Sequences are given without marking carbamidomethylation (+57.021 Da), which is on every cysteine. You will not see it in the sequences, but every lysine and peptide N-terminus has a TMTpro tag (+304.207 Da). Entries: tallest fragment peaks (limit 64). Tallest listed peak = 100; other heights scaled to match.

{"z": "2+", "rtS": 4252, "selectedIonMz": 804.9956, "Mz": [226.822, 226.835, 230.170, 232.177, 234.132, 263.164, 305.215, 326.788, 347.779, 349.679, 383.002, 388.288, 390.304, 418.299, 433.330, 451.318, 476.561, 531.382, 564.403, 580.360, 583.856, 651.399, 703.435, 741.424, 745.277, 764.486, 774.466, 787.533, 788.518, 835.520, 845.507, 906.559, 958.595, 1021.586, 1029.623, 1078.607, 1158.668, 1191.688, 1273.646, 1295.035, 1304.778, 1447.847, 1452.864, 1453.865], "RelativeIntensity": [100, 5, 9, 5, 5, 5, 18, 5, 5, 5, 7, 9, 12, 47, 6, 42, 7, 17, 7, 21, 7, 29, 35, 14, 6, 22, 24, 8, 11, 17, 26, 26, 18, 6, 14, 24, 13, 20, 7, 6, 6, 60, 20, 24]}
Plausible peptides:
1. LIGDAALAEK: 99%
Modifications: only the fixed ones
Theoretical neutral mass: 1607.9744 Da
Mass error: +1.4 ppm
Matched intensity: 55%
Backbone bonds with an ion: 9 of 9
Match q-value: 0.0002
Source protein: Phosphoglycerol transferase (Bd2574, Q6MK39)
Organism: Bdellovibrio bacteriovorus
Observed mass: 1607.977 Da
Ions assigned:
- y1, 451.318
- y2, 580.360
- y3, 651.399
- y4, 764.486
- y5, 835.520
- y6, 906.559
- y7, 1021.586
- y8, 1078.607
- y9, 1191.688
- b1, 418.299
- b2, 531.382
- b4, 703.435
- b5, 774.466
- b6, 845.507
- b7, 958.595
- b8, 1029.623
- b9, 1158.668
- a1, 390.304
- tag ion, 305.215

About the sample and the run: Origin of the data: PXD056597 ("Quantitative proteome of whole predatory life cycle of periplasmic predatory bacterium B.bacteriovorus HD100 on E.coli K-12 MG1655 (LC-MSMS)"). organism=Bdellovibrio bacteriovorus HD100. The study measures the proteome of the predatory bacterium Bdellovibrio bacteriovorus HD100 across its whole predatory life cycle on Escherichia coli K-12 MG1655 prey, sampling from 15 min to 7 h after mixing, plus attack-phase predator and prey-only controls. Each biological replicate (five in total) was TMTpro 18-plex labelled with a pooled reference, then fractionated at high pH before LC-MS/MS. Sample conditions: strain: HD100 and K-12 MG1655; material: cell pellet; genotype: wild type; medium: Ca/HEPES buffer. The protein sample was treated with trypsin for digestion. Note that the instrument was Orbitrap Fusion Lumos.